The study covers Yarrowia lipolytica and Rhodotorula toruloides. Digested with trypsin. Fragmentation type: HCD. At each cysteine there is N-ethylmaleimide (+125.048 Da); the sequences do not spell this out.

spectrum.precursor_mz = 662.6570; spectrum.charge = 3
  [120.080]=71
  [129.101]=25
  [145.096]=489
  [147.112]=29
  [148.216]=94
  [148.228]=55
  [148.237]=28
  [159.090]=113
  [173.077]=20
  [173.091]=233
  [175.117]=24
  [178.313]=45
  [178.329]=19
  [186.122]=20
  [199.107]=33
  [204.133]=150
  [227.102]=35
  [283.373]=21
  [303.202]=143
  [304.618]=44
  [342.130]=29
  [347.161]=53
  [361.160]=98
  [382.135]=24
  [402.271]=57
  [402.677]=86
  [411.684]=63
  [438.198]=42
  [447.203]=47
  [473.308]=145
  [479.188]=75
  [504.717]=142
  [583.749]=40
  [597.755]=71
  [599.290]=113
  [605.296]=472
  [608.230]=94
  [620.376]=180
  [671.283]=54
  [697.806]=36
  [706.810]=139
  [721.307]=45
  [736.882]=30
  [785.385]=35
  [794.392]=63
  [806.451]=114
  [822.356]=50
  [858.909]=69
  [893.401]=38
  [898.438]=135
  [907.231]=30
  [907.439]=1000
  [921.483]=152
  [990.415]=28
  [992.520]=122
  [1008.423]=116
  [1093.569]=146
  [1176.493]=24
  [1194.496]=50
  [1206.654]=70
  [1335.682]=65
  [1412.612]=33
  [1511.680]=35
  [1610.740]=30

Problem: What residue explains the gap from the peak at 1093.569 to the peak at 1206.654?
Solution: The gap is 113.085, which matches leucine or isoleucine (L/I), residue mass 113.084.

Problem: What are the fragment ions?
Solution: 147.112 (y1 +K), 204.133 (y2 +G), 303.202 (y3 +V), 402.271 (y4 +V), 473.308 (y5 +A), 620.376 (y6 +F), 806.451 (y7 +W), 921.483 (y8 +D), 992.520 (y9 +A), 1093.569 (y10 +T), 1206.654 (y11 +L), 1335.682 (y12 +E), 736.882 (y13 2+ +H), 794.392 (y14 2+ +N[Deamidated]), 858.909 (y15 2+ +E), 907.439 (y16 2+ +P), 605.296 (y16 3+), 173.091 (b2 +TA), 893.401 (b8), 447.203 (b8 2+), 129.101 (y1-H2O), 186.122 (y2-H2O), 785.385 (y14-H2O 2+), 898.438 (y16-H2O 2+), 438.198 (b8-H2O 2+), 145.096 (a2), 199.107 (int(PE-CO)), 227.102 (int(PE)), 342.130 (int(PEN[Deamidated])), 382.135 (int(EN[Deamidated]H)), 479.188 (int(PEN[Deamidated]H)), 608.230 (int(PEN[Deamidated]HE)), 120.080 (F immonium), 159.090 (W immonium)

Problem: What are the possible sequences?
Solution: TAPEN[Deamidated]HELTADWFAVVGK (high)